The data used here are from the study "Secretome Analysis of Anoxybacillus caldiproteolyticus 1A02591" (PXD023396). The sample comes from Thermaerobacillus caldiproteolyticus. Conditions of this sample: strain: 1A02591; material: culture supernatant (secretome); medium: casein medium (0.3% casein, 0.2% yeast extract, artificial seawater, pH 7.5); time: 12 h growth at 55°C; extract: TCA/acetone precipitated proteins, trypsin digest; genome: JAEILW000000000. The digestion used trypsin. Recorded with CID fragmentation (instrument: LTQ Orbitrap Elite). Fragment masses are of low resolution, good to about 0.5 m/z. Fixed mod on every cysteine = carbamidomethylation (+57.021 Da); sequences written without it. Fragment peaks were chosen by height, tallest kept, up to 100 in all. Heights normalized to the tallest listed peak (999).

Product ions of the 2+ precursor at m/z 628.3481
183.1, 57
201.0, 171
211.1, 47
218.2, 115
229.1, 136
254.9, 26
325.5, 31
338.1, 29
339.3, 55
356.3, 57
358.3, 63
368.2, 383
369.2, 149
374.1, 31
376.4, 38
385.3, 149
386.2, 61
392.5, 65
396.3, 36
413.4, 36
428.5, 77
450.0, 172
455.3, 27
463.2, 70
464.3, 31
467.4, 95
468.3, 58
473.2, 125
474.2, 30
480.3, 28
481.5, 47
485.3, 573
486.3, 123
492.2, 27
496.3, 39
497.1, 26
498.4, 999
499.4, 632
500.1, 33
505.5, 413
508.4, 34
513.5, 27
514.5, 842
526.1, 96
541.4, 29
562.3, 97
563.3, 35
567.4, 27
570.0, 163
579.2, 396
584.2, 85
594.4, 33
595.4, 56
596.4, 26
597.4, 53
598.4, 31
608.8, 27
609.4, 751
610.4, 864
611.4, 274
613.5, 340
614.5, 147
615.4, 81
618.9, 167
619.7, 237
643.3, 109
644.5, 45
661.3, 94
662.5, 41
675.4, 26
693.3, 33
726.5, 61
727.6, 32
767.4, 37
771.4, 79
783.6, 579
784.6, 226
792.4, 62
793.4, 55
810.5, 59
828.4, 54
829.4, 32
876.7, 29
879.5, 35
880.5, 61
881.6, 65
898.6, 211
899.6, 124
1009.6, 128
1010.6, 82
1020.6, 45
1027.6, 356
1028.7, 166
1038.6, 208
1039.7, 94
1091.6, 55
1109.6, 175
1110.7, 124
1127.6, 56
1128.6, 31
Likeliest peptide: VEEDGLKGPIAK - 0.99
PTMs: none | Elemental formula: C55H94N14O19 | Calculated mass: 1254.6820 Da | Share of listed intensity explained: 51% | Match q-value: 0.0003 | From protein: Aspartate--tRNA(Asp/Asn) ligase (aspS, A0A7V9Z3Y5) | Observed mass: 1254.682 Da | Stretches of unproven order: P9-I10
What each peak is:
  218.2 y2
  485.3 y5
  613.5 y6
  726.5 y7
  783.6 y8
  898.6 y9
  450.0 y9^2+
  1027.6 y10
  514.5 y10^2+
  579.2 y11^2+
  229.1 b2
  358.3 b3
  473.2 b4
  643.3 b6
  771.4 b7
  828.4 b8
  1038.6 b10
  1109.6 b11
  467.4 y5-H2O
  880.5 y9-H2O
  881.6 y9-NH3
  1009.6 y10-H2O
  505.5 y10-H2O^2+
  570.0 y11-H2O^2+
  211.1 b2-H2O
  455.3 b4-H2O
  810.5 b8-H2O
  1020.6 b10-H2O
  1091.6 b11-H2O
  619.7 parent-H2O^2+
  474.2 b4 M+1
  486.3 y5 M+1
  614.5 y6 M+1
  727.6 y7 M+1
  784.6 y8 M+1
  829.4 b8 M+1
  899.6 y9 M+1
  1010.6 y10-H2O M+1
  1028.7 y10 M+1
  1039.7 b10 M+1
  1110.7 b11 M+1